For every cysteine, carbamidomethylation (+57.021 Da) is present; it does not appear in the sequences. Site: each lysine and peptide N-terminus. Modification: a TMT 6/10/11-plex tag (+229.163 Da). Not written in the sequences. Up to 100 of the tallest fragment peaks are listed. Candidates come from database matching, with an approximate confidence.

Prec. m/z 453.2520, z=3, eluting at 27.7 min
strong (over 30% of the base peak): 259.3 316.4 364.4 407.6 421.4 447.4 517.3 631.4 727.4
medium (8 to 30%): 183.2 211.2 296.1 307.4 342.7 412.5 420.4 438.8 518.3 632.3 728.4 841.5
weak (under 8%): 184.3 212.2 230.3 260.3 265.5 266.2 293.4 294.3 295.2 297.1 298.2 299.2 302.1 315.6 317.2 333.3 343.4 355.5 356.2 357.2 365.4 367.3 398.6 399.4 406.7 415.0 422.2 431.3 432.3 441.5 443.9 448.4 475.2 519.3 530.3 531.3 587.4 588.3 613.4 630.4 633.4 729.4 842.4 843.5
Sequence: HYTPLPSASR
How sure: confident
Precursor mass error: -0.8 ppm | Share of listed intensity explained: 65% | From protein: Leucine-rich melanocyte differentiation-associated protein (LRMDA, Q9H2I8) | Taxon: Homo sapiens | Observed mass: 1356.734 Da
Annotation: y5^2 (259.3) | y3 (333.3) | y7^2 (364.4) | b1 (367.3) | b5-H2O^2 (412.5) | y8^2 (415.0) | y4 (420.4) | b5^2 (421.4) | parent-H2O^3 (447.4) | y5 (517.3) | y5 13C (518.3) | b2 (530.3) | b2 13C (531.3) | y6 (630.4) | b3 (631.4) | b3 13C (632.3) | y7 (727.4) | b5 (841.5) | b5 13C (842.4)

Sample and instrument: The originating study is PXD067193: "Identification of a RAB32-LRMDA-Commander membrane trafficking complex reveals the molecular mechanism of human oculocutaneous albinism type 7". The sample originates from Homo sapiens. The sample: material: GFP-trap pulldown from cultured cells; treatment: GFP-trap pull-down; method: TMT 10plex, high-pH fractionated, SPS-MS3, Proteome Discoverer result file. Proteolytic enzyme: trypsin. Fragmentation technique: CID. Low-resolution MS/MS; allow 0.5 m/z on fragment masses.